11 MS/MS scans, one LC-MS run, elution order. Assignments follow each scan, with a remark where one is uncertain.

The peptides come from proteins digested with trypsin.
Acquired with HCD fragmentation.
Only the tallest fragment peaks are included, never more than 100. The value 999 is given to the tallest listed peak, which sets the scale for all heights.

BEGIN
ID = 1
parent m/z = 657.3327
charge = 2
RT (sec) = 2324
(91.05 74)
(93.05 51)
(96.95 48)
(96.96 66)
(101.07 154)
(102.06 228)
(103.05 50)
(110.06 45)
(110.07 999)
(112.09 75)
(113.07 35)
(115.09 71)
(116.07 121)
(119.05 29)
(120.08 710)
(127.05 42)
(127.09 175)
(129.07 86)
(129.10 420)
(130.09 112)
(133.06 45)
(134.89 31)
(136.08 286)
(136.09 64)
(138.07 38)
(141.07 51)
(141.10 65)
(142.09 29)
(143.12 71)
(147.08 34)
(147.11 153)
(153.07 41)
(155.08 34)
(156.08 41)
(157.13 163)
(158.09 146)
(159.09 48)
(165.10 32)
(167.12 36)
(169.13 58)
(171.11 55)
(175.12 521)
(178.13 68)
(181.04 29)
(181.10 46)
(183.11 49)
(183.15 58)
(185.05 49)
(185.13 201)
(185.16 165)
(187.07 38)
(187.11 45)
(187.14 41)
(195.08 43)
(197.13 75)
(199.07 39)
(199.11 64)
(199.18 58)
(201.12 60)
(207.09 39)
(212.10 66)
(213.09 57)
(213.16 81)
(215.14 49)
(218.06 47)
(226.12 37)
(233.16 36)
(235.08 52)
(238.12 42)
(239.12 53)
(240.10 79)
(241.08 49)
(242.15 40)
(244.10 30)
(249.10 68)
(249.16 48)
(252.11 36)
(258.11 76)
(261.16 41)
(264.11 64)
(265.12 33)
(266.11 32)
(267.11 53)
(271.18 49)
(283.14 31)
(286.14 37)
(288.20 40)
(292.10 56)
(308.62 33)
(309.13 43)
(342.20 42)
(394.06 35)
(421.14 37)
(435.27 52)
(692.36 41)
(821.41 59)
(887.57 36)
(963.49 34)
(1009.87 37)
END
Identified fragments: {"175.12": "y1 +R", "288.20": "y2 +L", "435.27": "y3 +F", "692.36": "y5 +QE", "821.41": "y6 +E", "185.13": "b2 +LA", "242.15": "b3 +G", "158.09": "y1-NH3", "271.18": "y2-NH3", "167.12": "b2-H2O", "238.12": "b5-H2O^2", "157.13": "a2", "309.13": "int. GNH", "101.07": "imm Q", "102.06": "imm E", "110.07": "imm H", "112.09": "imm R-NH3", "120.08": "imm F"}
Leading candidate: LAGNHEQEFLR [99%]
Modified residues: none
Molecular formula: C57H88N18O18
Error: -1.2 ppm
Cleavage: one end was not made by the enzyme
Residues the ladder does not order: L1-A2, N4-H5, Q7-E8

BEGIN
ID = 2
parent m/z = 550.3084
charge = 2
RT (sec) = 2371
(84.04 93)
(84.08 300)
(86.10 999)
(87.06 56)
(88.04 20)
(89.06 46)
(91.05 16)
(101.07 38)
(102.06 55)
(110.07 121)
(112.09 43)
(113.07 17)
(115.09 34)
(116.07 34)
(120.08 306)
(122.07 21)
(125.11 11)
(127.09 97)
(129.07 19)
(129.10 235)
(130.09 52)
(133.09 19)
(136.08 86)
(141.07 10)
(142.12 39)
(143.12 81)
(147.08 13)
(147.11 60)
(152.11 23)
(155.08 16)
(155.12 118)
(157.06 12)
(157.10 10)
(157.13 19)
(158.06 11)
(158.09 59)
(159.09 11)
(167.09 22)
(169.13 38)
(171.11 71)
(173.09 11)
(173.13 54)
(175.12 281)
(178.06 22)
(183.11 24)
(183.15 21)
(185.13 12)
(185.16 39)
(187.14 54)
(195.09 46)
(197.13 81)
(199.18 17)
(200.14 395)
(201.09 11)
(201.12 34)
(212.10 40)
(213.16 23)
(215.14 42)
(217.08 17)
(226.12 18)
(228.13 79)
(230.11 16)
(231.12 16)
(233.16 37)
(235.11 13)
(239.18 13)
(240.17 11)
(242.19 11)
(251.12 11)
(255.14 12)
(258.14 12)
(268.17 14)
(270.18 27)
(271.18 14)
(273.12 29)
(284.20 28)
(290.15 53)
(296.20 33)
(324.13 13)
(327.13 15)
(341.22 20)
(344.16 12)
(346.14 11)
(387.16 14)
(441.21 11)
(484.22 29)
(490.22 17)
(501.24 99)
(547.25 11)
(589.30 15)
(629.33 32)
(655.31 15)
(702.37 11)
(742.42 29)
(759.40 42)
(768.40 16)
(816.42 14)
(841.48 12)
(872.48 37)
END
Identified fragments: {"175.12": "y1 +R", "290.15": "y2 +D", "490.22": "y4 +AE", "589.30": "y5 +V", "702.37": "y6 +L", "759.40": "y7 +G", "872.48": "y8 +I", "228.13": "b2 +(cam)-GI", "341.22": "b3 +I", "158.09": "y1-NH3", "273.12": "y2-NH3", "87.06": "a1", "200.14": "a2", "270.18": "int. GLV", "284.20": "int. IIG", "84.04": "imm E-H2O", "86.10": "imm L/I", "88.04": "imm D", "102.06": "imm E", "112.09": "imm R-NH3"}
Leading candidate: (cam)-GIIGLVAEDR [60%]

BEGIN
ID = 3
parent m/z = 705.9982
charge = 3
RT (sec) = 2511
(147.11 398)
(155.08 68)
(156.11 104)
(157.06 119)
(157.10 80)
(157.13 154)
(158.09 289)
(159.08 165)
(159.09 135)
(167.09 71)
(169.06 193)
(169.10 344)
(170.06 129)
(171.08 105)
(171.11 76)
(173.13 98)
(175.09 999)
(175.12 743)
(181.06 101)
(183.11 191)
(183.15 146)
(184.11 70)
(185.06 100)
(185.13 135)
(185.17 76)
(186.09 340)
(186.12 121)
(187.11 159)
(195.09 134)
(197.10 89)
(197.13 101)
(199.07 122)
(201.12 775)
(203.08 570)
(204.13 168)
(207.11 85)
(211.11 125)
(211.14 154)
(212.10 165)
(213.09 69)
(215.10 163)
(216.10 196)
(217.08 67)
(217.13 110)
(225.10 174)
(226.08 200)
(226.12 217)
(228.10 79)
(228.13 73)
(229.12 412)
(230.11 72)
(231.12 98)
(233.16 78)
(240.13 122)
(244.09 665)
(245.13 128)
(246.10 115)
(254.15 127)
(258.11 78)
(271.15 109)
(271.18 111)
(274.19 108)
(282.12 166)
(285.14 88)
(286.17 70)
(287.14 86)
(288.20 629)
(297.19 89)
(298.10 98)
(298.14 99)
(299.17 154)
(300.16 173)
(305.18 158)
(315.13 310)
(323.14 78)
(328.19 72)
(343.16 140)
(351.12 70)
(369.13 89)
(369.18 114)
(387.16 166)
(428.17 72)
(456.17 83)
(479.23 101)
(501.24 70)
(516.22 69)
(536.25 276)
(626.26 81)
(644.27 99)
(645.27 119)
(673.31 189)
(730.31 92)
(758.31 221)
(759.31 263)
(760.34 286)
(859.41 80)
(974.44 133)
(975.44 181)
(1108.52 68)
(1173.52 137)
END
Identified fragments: {"147.11": "y1 +K", "204.13": "y2 +G", "305.18": "y3 +T", "479.23": "y4 +C(pam)", "536.25": "y5 +G", "673.31": "y6 +H", "760.34": "y7 +S", "859.41": "y8 +V", "1173.52": "y12", "203.08": "b2 +AM", "186.12": "y2-H2O", "187.11": "y2-NH3", "231.12": "y4-H2O^2", "175.09": "a2", "228.13": "int. VGA", "244.09": "int. GAD", "258.11": "int. ADA", "282.12": "int. SHG", "299.17": "int. LAN", "300.16": "int. DLA", "315.13": "int. ANE", "328.19": "int. VDL", "343.16": "int. NEV", "369.13": "int. HGC(pam)", "456.17": "int. SHGC(pam)"}
Leading candidate: AMVDLANEVGADAVSHGC(pam)TGK [90%]
Modified residues: propionamide on C18
Molecular formula: C86H142N26O32S2
Error: +0.1 ppm
Residues the ladder does not order: A1-M2, V3-V9, G10-A13

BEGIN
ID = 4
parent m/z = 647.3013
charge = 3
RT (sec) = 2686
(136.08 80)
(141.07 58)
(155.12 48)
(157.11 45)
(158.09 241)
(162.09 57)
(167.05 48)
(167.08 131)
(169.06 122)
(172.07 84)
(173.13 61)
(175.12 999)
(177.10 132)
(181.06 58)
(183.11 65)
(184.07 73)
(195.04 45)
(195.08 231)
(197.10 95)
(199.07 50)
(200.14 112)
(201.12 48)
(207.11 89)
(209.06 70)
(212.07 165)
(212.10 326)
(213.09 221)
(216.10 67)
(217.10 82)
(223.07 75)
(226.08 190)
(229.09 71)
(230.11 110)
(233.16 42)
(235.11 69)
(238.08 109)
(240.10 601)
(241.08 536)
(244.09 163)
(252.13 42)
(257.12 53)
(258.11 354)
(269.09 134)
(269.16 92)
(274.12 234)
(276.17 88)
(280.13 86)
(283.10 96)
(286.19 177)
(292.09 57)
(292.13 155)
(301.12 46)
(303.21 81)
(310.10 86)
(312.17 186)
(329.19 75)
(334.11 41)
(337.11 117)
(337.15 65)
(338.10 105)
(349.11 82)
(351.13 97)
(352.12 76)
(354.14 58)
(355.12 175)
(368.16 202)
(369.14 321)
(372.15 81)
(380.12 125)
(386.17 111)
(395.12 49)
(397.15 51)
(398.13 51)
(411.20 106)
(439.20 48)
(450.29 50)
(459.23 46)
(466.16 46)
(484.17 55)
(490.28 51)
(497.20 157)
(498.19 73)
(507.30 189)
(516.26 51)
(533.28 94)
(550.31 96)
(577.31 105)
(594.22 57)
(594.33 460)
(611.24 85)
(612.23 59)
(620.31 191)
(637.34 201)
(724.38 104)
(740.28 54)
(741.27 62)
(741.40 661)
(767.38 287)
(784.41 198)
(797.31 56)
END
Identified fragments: no assignments
Leading candidate: no peptide assigned

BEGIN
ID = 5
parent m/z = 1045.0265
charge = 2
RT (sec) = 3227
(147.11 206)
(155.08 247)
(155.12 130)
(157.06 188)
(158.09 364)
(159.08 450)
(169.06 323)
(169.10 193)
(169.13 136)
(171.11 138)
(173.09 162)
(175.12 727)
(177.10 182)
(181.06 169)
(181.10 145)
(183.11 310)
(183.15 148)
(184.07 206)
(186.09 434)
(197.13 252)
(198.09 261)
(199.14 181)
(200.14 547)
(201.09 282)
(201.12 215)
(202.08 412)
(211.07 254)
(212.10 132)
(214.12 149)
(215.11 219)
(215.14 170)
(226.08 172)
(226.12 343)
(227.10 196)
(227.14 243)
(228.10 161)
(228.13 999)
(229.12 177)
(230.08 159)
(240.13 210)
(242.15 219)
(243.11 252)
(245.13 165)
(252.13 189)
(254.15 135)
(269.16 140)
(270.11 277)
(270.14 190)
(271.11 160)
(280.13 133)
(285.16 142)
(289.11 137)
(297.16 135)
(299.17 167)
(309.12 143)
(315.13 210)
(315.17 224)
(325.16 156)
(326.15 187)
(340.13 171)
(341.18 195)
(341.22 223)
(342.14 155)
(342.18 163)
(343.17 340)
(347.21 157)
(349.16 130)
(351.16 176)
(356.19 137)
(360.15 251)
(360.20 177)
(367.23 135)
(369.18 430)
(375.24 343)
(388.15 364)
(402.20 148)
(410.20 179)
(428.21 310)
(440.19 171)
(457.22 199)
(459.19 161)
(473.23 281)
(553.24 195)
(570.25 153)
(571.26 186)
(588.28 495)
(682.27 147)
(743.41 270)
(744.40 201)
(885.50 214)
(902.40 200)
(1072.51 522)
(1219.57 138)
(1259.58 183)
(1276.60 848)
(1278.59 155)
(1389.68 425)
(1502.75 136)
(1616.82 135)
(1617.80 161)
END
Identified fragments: no assignments
Leading candidate: not identified

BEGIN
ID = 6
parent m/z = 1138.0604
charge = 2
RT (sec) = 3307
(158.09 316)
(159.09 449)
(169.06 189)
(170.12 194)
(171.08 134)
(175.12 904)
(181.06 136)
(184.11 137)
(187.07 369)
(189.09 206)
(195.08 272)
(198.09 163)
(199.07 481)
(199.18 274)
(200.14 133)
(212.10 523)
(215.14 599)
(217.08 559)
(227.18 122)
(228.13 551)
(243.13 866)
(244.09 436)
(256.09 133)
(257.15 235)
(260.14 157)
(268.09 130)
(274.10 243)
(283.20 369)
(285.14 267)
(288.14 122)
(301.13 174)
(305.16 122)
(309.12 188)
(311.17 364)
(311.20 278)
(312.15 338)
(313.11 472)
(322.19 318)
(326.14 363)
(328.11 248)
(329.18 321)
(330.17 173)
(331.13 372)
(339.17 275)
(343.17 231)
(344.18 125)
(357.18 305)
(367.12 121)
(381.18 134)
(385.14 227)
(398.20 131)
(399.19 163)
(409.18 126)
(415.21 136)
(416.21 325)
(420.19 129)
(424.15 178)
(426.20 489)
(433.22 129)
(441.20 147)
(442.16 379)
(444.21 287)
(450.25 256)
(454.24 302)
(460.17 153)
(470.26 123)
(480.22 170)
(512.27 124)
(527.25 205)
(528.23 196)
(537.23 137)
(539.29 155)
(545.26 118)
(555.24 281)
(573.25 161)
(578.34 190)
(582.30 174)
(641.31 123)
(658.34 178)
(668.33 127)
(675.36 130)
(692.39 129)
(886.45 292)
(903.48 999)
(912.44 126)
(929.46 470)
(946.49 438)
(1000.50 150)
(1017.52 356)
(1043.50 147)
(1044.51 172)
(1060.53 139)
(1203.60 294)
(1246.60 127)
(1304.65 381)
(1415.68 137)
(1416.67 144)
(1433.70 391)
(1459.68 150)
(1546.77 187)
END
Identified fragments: no assignments
Leading candidate: unidentified

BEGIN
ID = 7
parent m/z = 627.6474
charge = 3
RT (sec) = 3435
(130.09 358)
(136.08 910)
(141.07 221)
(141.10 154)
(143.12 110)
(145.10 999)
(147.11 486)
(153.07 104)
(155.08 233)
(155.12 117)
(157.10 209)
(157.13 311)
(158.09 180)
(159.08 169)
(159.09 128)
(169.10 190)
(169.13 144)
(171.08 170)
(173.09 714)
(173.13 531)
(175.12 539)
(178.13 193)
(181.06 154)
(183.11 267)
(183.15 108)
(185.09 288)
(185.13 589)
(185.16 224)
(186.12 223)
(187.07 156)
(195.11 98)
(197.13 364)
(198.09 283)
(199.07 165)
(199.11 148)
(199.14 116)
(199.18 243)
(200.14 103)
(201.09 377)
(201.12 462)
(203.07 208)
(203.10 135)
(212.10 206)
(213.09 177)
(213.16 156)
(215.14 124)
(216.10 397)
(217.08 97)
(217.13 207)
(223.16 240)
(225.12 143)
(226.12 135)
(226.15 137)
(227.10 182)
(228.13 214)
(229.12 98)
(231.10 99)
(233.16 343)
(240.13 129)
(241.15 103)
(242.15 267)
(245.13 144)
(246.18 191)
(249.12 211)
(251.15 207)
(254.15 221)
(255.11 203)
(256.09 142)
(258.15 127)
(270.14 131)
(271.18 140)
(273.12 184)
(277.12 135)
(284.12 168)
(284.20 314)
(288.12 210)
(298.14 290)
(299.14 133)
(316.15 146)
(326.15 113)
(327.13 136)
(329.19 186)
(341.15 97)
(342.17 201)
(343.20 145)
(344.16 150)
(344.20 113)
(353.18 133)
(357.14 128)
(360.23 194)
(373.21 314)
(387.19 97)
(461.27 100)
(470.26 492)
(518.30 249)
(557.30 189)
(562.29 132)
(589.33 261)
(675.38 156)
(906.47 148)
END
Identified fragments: {"147.11": "y1 +K", "246.18": "y2 +V", "360.23": "y3 +N", "461.27": "y4 +T", "518.30": "y5 +G", "589.33": "y6 +A", "173.09": "b2 +TA", "288.12": "b3 +D", "130.09": "y1-NH3", "343.20": "y3-NH3", "155.08": "b2-H2O", "357.14": "b4-H2O", "145.10": "a2"}
Leading candidate: TADSLAEFINTEAGTNVK [90%]
Modified residues: none
Molecular formula: C80H129N21O31
Error: +2.1 ppm
Residues the ladder does not order: T1-A2, S4-E12

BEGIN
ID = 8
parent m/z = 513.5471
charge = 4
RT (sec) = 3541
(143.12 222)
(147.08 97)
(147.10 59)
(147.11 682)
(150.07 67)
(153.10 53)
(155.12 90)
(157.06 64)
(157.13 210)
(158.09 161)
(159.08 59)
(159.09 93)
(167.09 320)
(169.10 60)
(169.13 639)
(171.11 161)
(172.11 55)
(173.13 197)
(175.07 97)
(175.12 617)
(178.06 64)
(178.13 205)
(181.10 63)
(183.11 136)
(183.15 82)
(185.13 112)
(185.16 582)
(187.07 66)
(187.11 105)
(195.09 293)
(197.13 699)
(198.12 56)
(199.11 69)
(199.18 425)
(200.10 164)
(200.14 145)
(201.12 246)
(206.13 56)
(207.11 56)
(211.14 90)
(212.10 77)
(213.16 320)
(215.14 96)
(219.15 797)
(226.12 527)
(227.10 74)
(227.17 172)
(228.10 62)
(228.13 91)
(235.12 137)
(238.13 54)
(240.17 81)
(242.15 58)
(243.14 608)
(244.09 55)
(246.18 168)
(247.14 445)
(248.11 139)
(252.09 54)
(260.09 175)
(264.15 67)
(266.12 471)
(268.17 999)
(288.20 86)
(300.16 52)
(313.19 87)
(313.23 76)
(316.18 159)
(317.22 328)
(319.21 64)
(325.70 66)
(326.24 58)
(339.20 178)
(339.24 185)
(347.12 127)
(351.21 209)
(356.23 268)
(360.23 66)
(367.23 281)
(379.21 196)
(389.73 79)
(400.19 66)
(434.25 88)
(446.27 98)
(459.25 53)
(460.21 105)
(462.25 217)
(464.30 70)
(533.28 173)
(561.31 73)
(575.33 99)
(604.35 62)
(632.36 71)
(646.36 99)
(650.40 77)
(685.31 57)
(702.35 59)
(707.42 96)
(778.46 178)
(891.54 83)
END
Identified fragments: {"147.11": "y1 +K", "246.18": "y2 +V", "317.22": "y3 +A", "650.40": "y6 +HPV", "325.70": "y6^2", "707.42": "y7 +G", "778.46": "y8 +A", "389.73": "y8^2", "891.54": "y9 +L", "446.27": "y9^2", "243.14": "b2 +AK(carb)", "356.23": "b3 +L", "702.35": "b7", "226.12": "b2-NH3", "339.20": "b3-NH3", "685.31": "b7-NH3"}
Leading candidate: AK(carb)LSSGDVFVILAGHPVAVK [65%]; (carb)-AKLSSGDVFVILAGHPVAVK [25%]
Same sequence; the site is what is uncertain.

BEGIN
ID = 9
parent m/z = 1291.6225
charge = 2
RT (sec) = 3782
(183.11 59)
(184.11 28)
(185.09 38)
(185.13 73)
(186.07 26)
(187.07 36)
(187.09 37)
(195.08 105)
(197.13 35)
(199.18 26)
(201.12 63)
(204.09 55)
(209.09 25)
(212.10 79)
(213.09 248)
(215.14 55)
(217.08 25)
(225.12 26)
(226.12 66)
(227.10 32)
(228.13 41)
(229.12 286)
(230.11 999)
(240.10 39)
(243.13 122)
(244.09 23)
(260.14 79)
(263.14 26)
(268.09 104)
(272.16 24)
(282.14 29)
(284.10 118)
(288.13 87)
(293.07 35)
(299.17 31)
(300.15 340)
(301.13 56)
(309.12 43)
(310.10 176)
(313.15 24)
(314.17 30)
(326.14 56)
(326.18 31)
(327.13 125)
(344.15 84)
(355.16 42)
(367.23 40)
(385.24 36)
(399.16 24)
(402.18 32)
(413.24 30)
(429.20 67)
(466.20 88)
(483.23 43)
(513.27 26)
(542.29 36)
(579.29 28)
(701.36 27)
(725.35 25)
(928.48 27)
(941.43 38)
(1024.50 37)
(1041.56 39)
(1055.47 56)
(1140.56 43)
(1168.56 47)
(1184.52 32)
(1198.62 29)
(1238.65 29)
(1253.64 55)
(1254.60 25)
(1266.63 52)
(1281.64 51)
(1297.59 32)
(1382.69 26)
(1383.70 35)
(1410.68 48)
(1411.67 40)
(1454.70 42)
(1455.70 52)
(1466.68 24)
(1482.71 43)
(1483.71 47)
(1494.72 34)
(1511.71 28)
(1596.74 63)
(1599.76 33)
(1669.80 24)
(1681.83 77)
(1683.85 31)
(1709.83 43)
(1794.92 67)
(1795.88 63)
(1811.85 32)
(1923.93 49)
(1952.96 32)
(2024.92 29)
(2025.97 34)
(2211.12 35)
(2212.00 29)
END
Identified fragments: {"230.11": "y2 +PN", "344.15": "y3 +N", "229.12": "b2 +LD", "300.15": "b3 +A", "413.24": "b4 +L", "542.29": "b5 +E", "1024.50": "b9", "1266.63": "b11 +IE", "1482.71": "b13 +SE", "1596.74": "b15 +GG", "1709.83": "b16 +L", "212.10": "y2-H2O", "213.09": "y2-NH3", "326.14": "y3-H2O", "327.13": "y3-NH3", "1811.85": "y16-NH3", "282.14": "b3-H2O", "1168.56": "b21-NH3^2", "201.12": "a2", "272.16": "a3", "385.24": "a4", "1454.70": "a13", "1681.83": "a16", "185.13": "int. AL", "187.07": "int. DA", "209.09": "int. EP-H2O", "215.14": "int. LE-CO", "217.08": "int. ES", "225.12": "int. LE-H2O", "227.10": "int. EP", "228.13": "int. GGL", "243.13": "int. LE", "244.09": "int. EGG", "260.14": "int. TW-CO", "288.13": "int. TW", "301.13": "int. WN", "314.17": "int. ALE", "402.18": "int. TWN", "429.20": "int. DALE", "483.23": "int. PDNR", "513.27": "int. NRIE", "725.35": "int. PDNRIE", "1455.70": "a13 isotope", "1483.71": "b13 isotope"}
Leading candidate: LDALEPDNRIESEGGLIETWNPN [99%]
Modified residues: none
Molecular formula: C111H172N30O41
Error: +0.3 ppm
Cleavage: one end was not made by the enzyme
Residues the ladder does not order: L1-D2, P6-R9, I10-E11, S12-E13, I17-W20, P22-N23

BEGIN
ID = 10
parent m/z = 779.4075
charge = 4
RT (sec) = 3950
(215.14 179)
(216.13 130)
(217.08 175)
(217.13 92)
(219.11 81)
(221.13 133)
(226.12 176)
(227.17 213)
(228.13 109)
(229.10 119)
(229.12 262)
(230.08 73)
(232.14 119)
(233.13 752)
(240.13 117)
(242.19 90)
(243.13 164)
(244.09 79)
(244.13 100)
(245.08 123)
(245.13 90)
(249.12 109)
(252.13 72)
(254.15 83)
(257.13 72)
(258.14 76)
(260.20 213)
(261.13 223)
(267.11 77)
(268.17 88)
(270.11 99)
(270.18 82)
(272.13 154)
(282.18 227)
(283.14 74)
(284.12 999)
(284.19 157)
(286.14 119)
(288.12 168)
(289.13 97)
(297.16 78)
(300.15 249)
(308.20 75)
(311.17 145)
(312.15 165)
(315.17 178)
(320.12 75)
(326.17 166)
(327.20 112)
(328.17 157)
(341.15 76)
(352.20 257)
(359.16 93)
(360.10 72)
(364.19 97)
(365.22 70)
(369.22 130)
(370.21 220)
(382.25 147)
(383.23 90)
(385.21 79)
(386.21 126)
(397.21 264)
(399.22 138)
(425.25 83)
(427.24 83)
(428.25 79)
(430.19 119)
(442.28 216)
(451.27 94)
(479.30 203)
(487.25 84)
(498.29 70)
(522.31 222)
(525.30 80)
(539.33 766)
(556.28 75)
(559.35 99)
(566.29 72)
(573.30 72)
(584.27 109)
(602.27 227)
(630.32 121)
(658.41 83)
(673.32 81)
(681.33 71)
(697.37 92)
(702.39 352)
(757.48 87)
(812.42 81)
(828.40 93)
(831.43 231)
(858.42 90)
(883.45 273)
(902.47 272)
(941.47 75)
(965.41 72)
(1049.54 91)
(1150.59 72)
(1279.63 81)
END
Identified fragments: {"260.20": "y2 +IK", "559.35": "y5 +AEV", "658.41": "y6 +V", "757.48": "y7 +V", "425.25": "y11^3", "288.12": "b3 +TAD", "359.16": "b4 +A", "487.25": "b5 +K", "244.13": "b5^2", "602.27": "b6 +D", "812.42": "b8 +PL", "883.45": "b9 +A", "1279.63": "b13", "242.19": "y2-H2O", "270.11": "b3-H2O", "341.15": "b4-H2O", "584.27": "b6-H2O", "681.33": "b7-H2O"}
Leading candidate: TADAKDPLAIPADLGFDEDC(cam)KIVVAEVIK isolated at M+1 [90%]
Modified residues: carbamidomethylation on C20
Molecular formula: C138H225N33O46S
Residues the ladder does not order: T1-D3, P7-L8, I10-D13, L14-E18, D19-I22, A25-V27, I28-K29

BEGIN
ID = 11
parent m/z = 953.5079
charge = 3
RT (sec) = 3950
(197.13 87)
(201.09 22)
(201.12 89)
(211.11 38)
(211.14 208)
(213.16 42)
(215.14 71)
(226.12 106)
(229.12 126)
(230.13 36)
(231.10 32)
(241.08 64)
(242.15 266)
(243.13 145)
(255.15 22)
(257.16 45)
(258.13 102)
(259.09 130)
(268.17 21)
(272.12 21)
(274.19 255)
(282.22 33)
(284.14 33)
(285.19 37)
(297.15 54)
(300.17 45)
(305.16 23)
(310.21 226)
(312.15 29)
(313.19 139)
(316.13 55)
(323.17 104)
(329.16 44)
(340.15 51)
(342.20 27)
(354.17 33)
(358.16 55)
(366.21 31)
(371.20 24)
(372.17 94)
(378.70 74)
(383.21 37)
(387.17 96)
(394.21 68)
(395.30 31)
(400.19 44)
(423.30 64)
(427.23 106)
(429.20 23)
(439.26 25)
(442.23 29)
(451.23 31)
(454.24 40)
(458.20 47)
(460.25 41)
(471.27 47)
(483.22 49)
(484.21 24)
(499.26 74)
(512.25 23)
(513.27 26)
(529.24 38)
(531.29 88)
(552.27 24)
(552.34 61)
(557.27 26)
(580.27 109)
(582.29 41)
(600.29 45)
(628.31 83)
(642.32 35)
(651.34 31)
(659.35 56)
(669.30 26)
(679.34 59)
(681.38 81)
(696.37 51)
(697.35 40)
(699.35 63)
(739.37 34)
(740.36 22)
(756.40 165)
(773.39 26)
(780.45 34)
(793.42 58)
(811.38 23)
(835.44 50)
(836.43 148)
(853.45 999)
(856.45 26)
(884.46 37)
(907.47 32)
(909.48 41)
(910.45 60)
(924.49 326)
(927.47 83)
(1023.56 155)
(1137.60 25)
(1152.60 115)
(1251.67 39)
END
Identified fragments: no assignments
Leading candidate: unassigned